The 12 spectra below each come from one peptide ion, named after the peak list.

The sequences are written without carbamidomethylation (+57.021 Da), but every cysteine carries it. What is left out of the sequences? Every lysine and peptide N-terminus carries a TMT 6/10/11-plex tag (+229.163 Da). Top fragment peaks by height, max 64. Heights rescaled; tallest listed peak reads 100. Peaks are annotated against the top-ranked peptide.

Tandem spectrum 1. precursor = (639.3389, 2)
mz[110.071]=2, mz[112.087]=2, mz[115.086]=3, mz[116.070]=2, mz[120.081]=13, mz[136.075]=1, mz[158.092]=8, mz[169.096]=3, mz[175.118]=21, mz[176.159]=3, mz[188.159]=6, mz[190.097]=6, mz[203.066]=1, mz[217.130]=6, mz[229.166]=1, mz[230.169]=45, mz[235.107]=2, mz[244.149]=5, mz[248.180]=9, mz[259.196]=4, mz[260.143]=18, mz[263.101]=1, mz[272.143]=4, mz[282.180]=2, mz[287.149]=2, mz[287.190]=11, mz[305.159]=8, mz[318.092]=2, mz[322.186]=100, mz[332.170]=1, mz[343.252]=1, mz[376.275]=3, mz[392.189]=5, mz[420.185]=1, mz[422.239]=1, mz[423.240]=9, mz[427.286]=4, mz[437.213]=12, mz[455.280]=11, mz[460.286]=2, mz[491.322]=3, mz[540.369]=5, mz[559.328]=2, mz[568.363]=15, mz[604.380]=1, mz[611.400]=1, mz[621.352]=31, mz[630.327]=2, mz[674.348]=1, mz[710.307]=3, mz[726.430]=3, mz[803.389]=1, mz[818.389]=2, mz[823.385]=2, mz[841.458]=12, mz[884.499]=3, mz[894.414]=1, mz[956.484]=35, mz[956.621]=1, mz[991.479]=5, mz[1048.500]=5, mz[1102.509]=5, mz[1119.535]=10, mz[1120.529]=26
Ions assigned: 112.087: Imm-R-NH3; 120.081: Imm-F; 158.092: y1-NH3; 169.096: int PA; 175.118: y1; 203.066: int SD; 230.169: cleaved tag; 235.107: int DF-CO; 259.196: a1; 263.101: int DF; 282.180: int PAL; 287.190: b1; 305.159: y2-NH3; 318.092: int SDD; 322.186: y2; 420.185: y3-NH3; 427.286: a3; 437.213: y3; 455.280: b3; 540.369: a4; 568.363: b4; 630.327: parent-H2O 2+; 710.307: y6; 726.430: b6; 823.385: y7; 841.458: b7; 956.484: b8; 991.479: y9
Rank 1: GPALASDDFR, 99%
Calculated monoisotopic mass: 1276.6615 Da; Precursor error: +1.4 ppm; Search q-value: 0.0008; Residues whose order the peaks leave open: P2-A3, A5-S6

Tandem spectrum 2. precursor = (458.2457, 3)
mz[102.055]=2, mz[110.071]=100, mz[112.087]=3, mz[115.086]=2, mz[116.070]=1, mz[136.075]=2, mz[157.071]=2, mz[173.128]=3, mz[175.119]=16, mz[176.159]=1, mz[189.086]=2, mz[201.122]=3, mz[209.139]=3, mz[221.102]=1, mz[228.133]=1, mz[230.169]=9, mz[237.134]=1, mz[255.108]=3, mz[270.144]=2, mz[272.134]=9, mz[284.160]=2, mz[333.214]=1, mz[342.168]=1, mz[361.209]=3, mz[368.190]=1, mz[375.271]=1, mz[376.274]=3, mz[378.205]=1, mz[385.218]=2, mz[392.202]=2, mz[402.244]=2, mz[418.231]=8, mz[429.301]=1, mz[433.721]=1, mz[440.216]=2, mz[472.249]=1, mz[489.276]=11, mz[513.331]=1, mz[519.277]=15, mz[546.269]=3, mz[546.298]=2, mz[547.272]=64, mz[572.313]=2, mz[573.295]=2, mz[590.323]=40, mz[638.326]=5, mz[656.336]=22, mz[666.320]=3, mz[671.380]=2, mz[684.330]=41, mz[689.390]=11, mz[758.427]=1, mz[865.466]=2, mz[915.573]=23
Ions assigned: 102.055: Imm-E; 110.071: Imm-H; 112.087: Imm-R-NH3; 173.128: int VT-CO; 175.119: y1; 189.086: int TS; 201.122: int VT; 209.139: int HV-CO; 228.133: int IN; 230.169: cleaved tag; 237.134: int HV; 272.134: y2-NH3; 333.214: a1; 361.209: b1; 385.218: y3-NH3; 392.202: b5 2+; 402.244: y3; 418.231: b2; 433.721: b6-H2O 2+; 472.249: y4-NH3; 489.276: y4; 519.277: a3; 547.272: b3; 572.313: y5-H2O; 573.295: y5-NH3; 590.323: y5; 656.336: a4; 666.320: b4-H2O; 671.380: y6-H2O; 684.330: b4; 689.390: y6
Rank 1: MGEHVTSINR, 99%
Calculated monoisotopic mass: 1371.7132 Da; Precursor error: +1.5 ppm; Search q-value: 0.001; Residues whose order the peaks leave open: I8-N9

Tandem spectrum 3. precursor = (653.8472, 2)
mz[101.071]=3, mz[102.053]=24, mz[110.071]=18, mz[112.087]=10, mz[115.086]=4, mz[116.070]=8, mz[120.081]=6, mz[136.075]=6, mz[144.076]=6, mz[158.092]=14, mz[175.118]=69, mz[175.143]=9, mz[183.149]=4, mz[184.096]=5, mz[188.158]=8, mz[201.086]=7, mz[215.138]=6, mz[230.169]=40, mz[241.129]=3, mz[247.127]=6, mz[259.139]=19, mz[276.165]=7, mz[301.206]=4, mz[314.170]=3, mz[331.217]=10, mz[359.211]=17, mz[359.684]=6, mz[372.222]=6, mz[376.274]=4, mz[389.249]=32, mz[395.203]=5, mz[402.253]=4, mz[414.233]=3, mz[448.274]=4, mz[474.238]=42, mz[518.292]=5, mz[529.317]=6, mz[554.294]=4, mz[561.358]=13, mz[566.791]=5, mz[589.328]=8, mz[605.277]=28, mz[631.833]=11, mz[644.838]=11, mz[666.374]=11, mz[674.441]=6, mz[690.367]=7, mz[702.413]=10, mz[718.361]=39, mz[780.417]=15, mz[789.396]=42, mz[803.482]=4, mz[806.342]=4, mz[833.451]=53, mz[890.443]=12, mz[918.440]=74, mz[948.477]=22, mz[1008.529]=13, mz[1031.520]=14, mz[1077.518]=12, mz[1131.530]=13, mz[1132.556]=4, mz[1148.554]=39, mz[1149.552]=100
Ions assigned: 102.053: Imm-E; 112.087: Imm-R-NH3; 158.092: y1-NH3; 175.118: y1; 201.086: int AE; 215.138: int LT; 230.169: cleaved tag; 259.139: y2-NH3; 276.165: y2; 314.170: int LAE; 331.217: a1; 359.211: b1; 372.222: y3-NH3; 389.249: y3; 474.238: b2; 518.292: y4; 589.328: y5; 605.277: b3; 644.838: parent-H2O 2+; 690.367: a4; 702.413: y6; 718.361: b4; 789.396: b5; 833.451: y7; 890.443: a6; 918.440: b6; 948.477: y8; 1031.520: b7
Rank 1: EDMLAELTR, 99%
Calculated monoisotopic mass: 1305.6801 Da; Precursor error: -0.2 ppm; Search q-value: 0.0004; Residues whose order the peaks leave open: none

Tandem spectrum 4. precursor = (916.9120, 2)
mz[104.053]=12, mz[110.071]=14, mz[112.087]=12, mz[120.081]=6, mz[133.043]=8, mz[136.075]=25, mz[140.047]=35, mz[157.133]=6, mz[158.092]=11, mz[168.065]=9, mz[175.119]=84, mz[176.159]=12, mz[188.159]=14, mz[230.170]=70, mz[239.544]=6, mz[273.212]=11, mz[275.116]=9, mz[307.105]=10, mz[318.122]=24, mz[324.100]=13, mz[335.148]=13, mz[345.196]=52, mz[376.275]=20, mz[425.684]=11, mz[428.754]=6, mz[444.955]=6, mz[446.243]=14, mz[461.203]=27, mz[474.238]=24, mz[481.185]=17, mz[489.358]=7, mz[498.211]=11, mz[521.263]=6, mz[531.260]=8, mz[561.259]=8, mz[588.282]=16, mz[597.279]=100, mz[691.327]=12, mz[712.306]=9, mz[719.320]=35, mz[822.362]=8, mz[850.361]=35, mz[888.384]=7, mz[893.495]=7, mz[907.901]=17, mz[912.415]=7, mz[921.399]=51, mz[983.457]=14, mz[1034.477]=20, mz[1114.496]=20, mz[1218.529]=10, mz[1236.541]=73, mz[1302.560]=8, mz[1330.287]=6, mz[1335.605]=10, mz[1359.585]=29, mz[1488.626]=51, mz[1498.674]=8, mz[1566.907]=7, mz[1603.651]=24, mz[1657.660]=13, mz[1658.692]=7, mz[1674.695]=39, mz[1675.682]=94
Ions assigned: 104.053: Imm-M; 112.087: Imm-R-NH3; 133.043: Imm-C(cam); 136.075: Imm-Y; 158.092: y1-NH3; 175.119: y1; 230.170: cleaved tag; 318.122: y2-NH3; 324.100: int YC; 335.148: y2; 345.196: b1; 446.243: a2; 474.238: b2; 481.185: y3-NH3; 498.211: y3; 531.260: b3; 588.282: b4; 597.279: y4; 691.327: a5; 712.306: y5; 719.320: b5; 822.362: a6; 850.361: b6; 907.901: parent-H2O 2+; 912.415: y7; 921.399: b7; 983.457: y8; 1034.477: b8; 1114.496: y9; 1218.529: b10-H2O; 1236.541: b10; 1302.560: y11; 1335.605: b11; 1359.585: y12; 1488.626: y13; 1498.674: b12; 1658.692: b13
Rank 1: DEGGMMALSDVYCR, 99%
Calculated monoisotopic mass: 1831.8106 Da; Precursor error: -0.6 ppm; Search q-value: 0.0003; Residues whose order the peaks leave open: none

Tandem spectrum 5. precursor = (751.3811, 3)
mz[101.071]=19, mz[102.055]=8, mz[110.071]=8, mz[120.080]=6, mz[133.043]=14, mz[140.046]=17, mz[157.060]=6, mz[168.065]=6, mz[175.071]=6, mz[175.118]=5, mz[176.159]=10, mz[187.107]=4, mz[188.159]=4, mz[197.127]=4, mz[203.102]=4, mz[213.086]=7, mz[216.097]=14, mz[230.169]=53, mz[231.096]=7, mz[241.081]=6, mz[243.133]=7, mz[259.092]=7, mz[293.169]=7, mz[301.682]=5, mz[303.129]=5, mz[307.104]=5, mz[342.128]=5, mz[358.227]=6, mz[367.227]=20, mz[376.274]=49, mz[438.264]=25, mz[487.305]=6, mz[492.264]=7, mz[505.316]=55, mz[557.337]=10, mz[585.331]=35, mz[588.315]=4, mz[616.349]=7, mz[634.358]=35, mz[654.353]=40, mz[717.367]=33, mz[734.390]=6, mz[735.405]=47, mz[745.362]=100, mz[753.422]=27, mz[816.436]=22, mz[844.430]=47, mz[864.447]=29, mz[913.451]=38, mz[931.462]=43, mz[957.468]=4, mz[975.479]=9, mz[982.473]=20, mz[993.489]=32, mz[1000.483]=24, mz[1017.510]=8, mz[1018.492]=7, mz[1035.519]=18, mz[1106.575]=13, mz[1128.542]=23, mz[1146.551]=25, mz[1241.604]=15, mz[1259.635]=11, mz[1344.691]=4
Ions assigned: 101.071: Imm-Q; 102.055: Imm-E; 110.071: Imm-H; 120.080: Imm-F; 133.043: Imm-C(cam); 157.060: int SS-H2O; 175.071: int SS; 187.107: int VS; 203.102: int ET-CO; 213.086: int ET-H2O; 216.097: int SQ; 230.169: cleaved tag; 231.096: int ET; 241.081: int EE-H2O; 243.133: int LE; 259.092: int EE; 293.169: b3 2+; 303.129: int SSQ; 367.227: b1; 376.274: y1; 438.264: b2; 487.305: y2-H2O; 505.316: y2; 557.337: a3; 585.331: b3; 616.349: y3-H2O; 634.358: y3; 717.367: a4; 735.405: y4; 745.362: b4; 816.436: a5; 844.430: b5; 864.447: y5; 913.451: b6-H2O; 931.462: b6; 975.479: y6-H2O; 993.489: y6; 1000.483: b7-H2O; 1018.492: b7; 1106.575: y7; 1128.542: b8-H2O; 1146.551: b8; 1259.635: b9
Rank 1: HAFCVSSQLEETEEK, 99%
Calculated monoisotopic mass: 2251.1196 Da; Precursor error: +0.8 ppm; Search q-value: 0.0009; Residues whose order the peaks leave open: none

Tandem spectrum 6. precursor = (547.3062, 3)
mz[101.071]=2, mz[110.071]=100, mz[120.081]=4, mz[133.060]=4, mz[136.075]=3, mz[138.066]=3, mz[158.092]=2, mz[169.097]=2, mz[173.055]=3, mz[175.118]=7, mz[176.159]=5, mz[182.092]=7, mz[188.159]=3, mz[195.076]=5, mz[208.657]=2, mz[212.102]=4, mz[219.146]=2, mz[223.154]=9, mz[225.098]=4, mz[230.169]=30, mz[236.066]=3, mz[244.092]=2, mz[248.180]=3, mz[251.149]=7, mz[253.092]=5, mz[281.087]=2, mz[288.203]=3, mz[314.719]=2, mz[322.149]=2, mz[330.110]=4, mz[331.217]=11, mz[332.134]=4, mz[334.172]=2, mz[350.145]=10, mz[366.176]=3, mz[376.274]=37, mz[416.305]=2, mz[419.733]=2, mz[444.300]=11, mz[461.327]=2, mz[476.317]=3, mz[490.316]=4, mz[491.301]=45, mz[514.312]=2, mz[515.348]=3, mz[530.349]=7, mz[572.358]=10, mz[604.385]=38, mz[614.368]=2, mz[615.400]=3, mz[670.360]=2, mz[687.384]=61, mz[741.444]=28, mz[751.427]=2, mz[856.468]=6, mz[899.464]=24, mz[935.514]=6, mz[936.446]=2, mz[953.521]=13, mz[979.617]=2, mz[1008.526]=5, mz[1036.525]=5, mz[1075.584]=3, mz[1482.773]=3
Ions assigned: 101.071: Imm-Q; 110.071: Imm-H; 223.154: int HL-CO; 225.098: int DH-CO; 230.169: cleaved tag; 244.092: int QD; 251.149: int HL; 253.092: int DH; 331.217: b1; 350.145: int PDH; 366.176: int DHL; 376.274: y1; 416.305: a2; 419.733: y5-H2O 2+; 444.300: b2; 491.301: y2; 572.358: b3; 604.385: y3; 670.360: b4-NH3; 687.384: b4; 741.444: y4; 856.468: y5; 899.464: b6; 935.514: y6-H2O; 953.521: y6; 1008.526: a7; 1036.525: b7
Rank 1: TIQDPDHLDK, 99%
Calculated monoisotopic mass: 1638.8983 Da; Precursor error: -0.9 ppm; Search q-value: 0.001; Residues whose order the peaks leave open: none

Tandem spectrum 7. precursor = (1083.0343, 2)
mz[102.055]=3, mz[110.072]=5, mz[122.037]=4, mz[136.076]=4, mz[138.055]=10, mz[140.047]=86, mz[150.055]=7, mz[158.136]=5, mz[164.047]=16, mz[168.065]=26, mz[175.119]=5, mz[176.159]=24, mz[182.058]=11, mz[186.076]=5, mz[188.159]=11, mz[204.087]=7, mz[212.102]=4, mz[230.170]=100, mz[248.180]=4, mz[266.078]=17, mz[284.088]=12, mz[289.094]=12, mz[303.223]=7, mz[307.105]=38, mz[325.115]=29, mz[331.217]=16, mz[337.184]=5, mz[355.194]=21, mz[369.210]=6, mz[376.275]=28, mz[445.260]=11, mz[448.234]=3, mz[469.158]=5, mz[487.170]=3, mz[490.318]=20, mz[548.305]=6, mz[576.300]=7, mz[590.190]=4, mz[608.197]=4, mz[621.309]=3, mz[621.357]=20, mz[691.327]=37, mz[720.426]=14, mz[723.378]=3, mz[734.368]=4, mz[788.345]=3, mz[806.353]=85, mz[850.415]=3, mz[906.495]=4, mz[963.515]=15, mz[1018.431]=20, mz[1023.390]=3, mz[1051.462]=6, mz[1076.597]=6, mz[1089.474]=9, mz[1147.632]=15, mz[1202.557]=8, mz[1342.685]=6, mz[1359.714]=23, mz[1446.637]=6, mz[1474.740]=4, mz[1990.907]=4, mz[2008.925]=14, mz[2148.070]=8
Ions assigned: 102.055: Imm-E; 230.170: cleaved tag; 303.223: a1; 331.217: b1; 376.275: y1; 445.260: b2; 490.318: y2; 548.305: a3; 576.300: b3; 621.357: y3; 691.327: b4; 720.426: y4; 788.345: b5-H2O; 806.353: b5; 906.495: y6; 963.515: y7; 1018.431: b7; 1076.597: y8; 1089.474: b8; 1147.632: y9; 1202.557: b9; 1342.685: y11-NH3; 1359.714: y11; 1474.740: y12
Rank 1: TNMDDPDALGGEVMNK, 99%
Calculated monoisotopic mass: 2164.0546 Da; Precursor error: -0.3 ppm; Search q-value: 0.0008; Residues whose order the peaks leave open: P6-D7, G11-E12

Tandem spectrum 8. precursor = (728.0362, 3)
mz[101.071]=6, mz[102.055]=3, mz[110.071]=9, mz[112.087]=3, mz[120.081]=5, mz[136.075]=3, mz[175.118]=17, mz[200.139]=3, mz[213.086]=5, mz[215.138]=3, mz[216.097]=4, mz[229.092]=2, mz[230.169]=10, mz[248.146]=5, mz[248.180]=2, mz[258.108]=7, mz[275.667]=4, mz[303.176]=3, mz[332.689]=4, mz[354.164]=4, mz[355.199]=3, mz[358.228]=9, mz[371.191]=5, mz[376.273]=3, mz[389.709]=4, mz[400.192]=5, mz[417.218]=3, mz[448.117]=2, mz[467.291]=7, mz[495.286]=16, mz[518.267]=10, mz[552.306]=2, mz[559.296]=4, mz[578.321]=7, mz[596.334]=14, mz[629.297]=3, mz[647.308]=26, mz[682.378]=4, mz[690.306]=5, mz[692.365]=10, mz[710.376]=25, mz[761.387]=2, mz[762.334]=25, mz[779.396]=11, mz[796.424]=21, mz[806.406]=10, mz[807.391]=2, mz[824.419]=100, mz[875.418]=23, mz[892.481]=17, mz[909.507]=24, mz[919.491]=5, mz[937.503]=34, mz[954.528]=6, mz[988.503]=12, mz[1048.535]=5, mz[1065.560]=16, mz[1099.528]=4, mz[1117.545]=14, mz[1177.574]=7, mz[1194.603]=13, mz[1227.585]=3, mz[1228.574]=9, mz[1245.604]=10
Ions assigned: 101.071: Imm-Q; 102.055: Imm-E; 110.071: Imm-H; 112.087: Imm-R-NH3; 175.118: y1; 216.097: int TN; 229.092: int NN; 230.169: cleaved tag; 248.146: b2 2+; 258.108: int QE; 303.176: y2; 358.228: b1; 371.191: int IQE; 400.192: y3-NH3; 417.218: y3; 467.291: a2; 495.286: b2; 518.267: y4; 578.321: b3-H2O; 596.334: b3; 629.297: y5-H2O; 647.308: y5; 682.378: a4; 692.365: b4-H2O; 710.376: b4; 762.334: y6; 796.424: a5; 806.406: b5-H2O; 807.391: b5-NH3; 824.419: b5; 875.418: y7; 909.507: a6; 919.491: b6-H2O; 937.503: b6; 988.503: y8; 1048.535: b7-NH3; 1065.560: b7; 1099.528: y9-H2O; 1117.545: y9; 1177.574: b8-NH3; 1194.603: b8; 1227.585: y10-H2O; 1228.574: y10-NH3; 1245.604: y10
Rank 1: QHTNNIQELLDETNQR, 90%
Calculated monoisotopic mass: 2181.0977 Da; Precursor error: -5.0 ppm; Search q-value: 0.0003; Residues whose order the peaks leave open: none

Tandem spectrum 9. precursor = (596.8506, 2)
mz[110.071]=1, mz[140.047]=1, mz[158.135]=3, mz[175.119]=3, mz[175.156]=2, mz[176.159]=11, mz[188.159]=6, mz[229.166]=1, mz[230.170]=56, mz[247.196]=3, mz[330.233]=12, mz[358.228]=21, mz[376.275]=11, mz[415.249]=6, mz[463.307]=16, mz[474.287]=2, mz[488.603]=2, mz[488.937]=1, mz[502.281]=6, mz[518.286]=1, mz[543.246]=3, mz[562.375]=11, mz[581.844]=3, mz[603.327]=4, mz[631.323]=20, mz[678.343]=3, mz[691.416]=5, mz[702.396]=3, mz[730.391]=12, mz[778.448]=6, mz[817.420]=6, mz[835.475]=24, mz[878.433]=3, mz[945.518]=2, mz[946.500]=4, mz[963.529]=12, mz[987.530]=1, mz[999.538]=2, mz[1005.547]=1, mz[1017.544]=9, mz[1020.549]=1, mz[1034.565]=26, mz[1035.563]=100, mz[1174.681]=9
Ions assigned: 230.170: cleaved tag; 330.233: a1; 358.228: b1; 376.275: y1; 415.249: b2; 463.307: y2; 474.287: a3; 502.281: b3; 562.375: y3; 603.327: a4; 631.323: b4; 691.416: y4; 702.396: a5; 730.391: b5; 778.448: y5; 817.420: b6; 835.475: y6
Rank 1: QGSEVSK, 99%
Calculated monoisotopic mass: 1191.6865 Da; Precursor error: +0.1 ppm; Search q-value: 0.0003; Residues whose order the peaks leave open: none

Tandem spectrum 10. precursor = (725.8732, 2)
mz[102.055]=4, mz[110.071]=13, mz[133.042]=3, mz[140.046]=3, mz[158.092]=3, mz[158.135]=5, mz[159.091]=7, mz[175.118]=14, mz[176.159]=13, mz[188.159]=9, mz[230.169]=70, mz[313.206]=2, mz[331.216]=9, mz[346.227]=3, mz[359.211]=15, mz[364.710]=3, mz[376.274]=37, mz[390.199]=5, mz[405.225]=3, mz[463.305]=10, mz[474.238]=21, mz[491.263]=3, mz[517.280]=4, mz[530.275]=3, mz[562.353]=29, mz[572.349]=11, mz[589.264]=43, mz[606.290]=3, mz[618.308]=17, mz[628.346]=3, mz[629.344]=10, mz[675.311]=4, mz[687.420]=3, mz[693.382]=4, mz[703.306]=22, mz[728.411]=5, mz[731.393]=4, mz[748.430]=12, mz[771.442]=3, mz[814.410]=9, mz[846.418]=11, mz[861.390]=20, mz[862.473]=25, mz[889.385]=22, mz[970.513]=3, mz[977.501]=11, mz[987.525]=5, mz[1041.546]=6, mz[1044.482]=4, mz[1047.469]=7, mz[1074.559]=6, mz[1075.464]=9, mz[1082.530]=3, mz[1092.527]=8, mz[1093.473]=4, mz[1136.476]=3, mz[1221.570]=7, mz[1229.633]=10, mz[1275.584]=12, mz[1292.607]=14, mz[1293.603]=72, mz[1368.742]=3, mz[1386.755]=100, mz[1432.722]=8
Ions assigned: 102.055: Imm-E; 159.091: Imm-W; 230.169: cleaved tag; 331.216: a1; 359.211: b1; 376.274: y1; 474.238: b2; 562.353: y2; 589.264: b3; 675.311: a4; 703.306: b4; 748.430: y3; 861.390: a5; 862.473: y4; 889.385: b5; 977.501: y5; 1047.469: a6; 1075.464: b6; 1092.527: y6
Rank 1: EDDNWWK, 99%
Calculated monoisotopic mass: 1449.7294 Da; Precursor error: +1.7 ppm; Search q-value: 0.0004; Residues whose order the peaks leave open: none

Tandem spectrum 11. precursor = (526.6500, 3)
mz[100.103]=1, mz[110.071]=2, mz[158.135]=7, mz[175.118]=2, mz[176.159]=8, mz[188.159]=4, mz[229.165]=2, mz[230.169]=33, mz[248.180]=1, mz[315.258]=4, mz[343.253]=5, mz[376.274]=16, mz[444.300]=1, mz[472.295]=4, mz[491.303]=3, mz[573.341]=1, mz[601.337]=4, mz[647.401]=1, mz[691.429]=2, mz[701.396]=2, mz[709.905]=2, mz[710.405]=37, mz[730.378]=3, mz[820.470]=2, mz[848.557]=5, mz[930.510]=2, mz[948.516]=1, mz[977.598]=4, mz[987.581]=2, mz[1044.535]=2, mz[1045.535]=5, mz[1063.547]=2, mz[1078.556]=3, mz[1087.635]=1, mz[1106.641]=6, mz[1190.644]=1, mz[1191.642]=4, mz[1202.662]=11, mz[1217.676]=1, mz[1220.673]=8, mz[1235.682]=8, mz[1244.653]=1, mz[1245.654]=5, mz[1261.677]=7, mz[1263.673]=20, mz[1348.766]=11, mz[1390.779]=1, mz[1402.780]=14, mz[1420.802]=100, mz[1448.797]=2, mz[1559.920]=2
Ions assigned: 230.169: cleaved tag; 315.258: a1; 343.253: b1; 376.274: y1; 444.300: a2; 472.295: b2; 491.303: y2; 573.341: a3; 601.337: b3; 730.378: b4; 848.557: y3; 977.598: y4; 1087.635: b5; 1106.641: y5; 1202.662: b6; 1217.676: y6-H2O; 1235.682: y6
Rank 1: LEEEKDK, 99%
Calculated monoisotopic mass: 1576.9281 Da; Precursor error: +0.1 ppm; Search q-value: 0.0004; Residues whose order the peaks leave open: none

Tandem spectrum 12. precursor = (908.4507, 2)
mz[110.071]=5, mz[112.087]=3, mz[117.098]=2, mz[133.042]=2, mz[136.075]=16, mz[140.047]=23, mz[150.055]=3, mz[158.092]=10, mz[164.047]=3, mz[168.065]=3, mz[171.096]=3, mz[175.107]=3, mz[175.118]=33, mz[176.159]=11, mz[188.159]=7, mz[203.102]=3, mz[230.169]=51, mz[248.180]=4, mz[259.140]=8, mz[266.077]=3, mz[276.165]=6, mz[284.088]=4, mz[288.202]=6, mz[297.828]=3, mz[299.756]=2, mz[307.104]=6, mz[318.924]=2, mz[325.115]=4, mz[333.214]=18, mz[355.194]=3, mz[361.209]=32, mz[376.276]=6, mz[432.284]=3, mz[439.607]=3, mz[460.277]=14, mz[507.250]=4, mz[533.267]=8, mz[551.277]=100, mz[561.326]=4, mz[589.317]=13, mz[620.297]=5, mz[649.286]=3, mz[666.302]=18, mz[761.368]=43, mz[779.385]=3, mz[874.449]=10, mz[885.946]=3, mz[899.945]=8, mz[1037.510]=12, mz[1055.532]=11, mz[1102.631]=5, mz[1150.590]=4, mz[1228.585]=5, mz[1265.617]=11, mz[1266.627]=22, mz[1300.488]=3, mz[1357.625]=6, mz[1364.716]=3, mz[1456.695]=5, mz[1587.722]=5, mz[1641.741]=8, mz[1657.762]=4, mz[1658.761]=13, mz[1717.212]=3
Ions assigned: 112.087: Imm-R-NH3; 136.075: Imm-Y; 158.092: y1-NH3; 175.107: int TT-CO; 175.118: y1; 203.102: int TT; 230.169: cleaved tag; 259.140: y2-NH3; 276.165: y2; 333.214: a1; 361.209: b1; 432.284: a2; 460.277: b2; 533.267: y5-H2O; 551.277: y5; 561.326: a3; 589.317: b3; 666.302: y6; 761.368: b5; 779.385: y7; 874.449: b6; 1037.510: b7; 1055.532: y9; 1150.590: b8; 1265.617: b9
Rank 1: MVEGDIYLDSSTTR, 99%
Calculated monoisotopic mass: 1814.8923 Da; Precursor error: -3.0 ppm; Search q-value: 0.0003; Residues whose order the peaks leave open: G4-D5, S10-T12

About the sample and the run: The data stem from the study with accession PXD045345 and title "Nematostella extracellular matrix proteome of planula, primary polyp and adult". The origin of the sample is Nematostella vectensis. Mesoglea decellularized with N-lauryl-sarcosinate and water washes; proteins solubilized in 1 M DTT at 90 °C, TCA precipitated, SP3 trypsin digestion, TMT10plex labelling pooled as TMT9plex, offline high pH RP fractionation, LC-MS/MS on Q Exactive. The protein sample was treated with trypsin for digestion. Measurements were performed with Q Exactive as the instrument.